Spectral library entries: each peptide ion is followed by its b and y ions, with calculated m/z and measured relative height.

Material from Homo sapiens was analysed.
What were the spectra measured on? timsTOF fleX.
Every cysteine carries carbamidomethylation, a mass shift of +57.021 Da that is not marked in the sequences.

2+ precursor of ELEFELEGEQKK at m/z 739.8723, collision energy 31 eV
243.134 41 b2
275.208 62 y2
372.177 52 b3
403.266 50 y3
519.245 34 b4
589.330 55 y5
648.288 35 b5
718.373 27 y6
761.372 71 b6
831.457 100 y7
960.500 42 y8
1107.568 17 y9
1204.537 20 b10
1236.611 47 y10

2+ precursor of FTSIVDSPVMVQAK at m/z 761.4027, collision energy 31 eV
218.150 37 y2
249.123 34 b2
336.155 26 b3
346.208 41 y3
445.277 5 y4
449.239 41 b4
548.308 59 b5
576.317 16 y5
663.335 43 b6
675.386 9 y6
750.367 26 b7
772.439 67 y7
859.471 26 y8
946.488 50 b9
974.498 100 y9
1073.566 27 y10
1077.529 18 b10
1176.597 30 b11
1186.650 35 y11
1273.682 9 y12
1304.656 10 b12

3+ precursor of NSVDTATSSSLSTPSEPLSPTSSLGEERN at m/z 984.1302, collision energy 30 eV
289.162 78 y2
416.178 67 b4
418.204 60 y3
517.225 40 b5
545.262 47 y10 2+
547.247 50 y4
588.262 100 b6
604.269 42 y5
689.310 40 b7
693.847 76 y13 2+
717.353 66 y6
758.368 71 y14 2+
804.385 23 y7
850.410 71 y16 2+
863.374 31 b9
900.934 84 y17 2+
944.450 57 y18 2+
992.464 16 y9
1000.992 61 y19 2+
1063.490 60 b11
1088.024 66 y21 2+
1089.517 34 y10
1131.540 50 y22 2+
1150.522 8 b12
1176.549 26 y11
1251.570 34 b13
1268.106 26 y25 2+
1386.686 8 y13